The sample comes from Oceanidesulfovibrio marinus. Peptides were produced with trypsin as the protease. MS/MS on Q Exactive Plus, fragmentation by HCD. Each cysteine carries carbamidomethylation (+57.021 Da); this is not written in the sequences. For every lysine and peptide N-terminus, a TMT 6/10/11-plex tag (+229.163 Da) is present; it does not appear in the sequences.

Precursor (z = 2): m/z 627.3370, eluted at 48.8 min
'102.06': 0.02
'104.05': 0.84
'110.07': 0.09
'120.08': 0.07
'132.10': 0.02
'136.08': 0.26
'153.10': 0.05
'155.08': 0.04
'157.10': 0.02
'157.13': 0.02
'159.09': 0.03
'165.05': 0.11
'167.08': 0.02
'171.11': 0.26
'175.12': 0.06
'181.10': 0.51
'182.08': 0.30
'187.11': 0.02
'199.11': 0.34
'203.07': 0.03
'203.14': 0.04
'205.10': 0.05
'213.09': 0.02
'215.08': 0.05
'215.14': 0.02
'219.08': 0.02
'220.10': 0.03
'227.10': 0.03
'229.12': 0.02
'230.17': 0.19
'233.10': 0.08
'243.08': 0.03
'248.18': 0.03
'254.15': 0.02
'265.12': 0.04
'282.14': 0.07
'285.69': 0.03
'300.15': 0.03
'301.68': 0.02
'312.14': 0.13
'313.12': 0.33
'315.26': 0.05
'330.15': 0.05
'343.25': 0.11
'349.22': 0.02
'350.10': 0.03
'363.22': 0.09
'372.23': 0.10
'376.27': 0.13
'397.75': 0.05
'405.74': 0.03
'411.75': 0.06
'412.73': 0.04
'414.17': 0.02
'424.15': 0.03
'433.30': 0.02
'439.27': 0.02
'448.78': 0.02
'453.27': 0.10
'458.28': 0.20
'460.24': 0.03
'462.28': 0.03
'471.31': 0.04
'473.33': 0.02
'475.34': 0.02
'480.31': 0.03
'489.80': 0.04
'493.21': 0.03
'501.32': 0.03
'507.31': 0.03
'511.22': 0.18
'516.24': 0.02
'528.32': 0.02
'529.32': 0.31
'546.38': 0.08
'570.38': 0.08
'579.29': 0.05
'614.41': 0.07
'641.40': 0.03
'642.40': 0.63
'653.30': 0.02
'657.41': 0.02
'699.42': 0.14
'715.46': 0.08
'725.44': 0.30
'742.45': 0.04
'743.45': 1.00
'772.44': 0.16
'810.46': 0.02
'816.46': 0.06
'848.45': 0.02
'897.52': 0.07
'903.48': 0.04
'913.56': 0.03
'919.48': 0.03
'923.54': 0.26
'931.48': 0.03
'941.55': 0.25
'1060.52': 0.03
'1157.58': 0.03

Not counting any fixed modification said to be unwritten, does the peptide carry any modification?
Nope.

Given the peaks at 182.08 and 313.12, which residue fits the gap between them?
For a gap of 131.04, the match is methionine (M), with residue mass 131.04.

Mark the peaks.
182.08 → y1
313.12 → y2
414.17 → y3
511.22 → y4
343.25 → b1
458.28 → b2
529.32 → b3
642.40 → b4
743.45 → b5
941.55 → b7
493.21 → y4-H2O
725.44 → b5-H2O
923.54 → b7-H2O
315.26 → a1
501.32 → a3
614.41 → a4
715.46 → a5
913.56 → a7
171.11 → internal TP-CO
181.10 → internal TP-H2O
199.11 → internal TP
205.10 → internal TM-CO
215.08 → internal TM-H2O
215.14 → internal LT
233.10 → internal TM
300.15 → internal DAL
312.14 → internal PTM-H2O
330.15 → internal PTM
104.05 → M immonium
136.08 → Y immonium
230.17 → intact tag

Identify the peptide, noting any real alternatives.
IDALTPTMY [99%]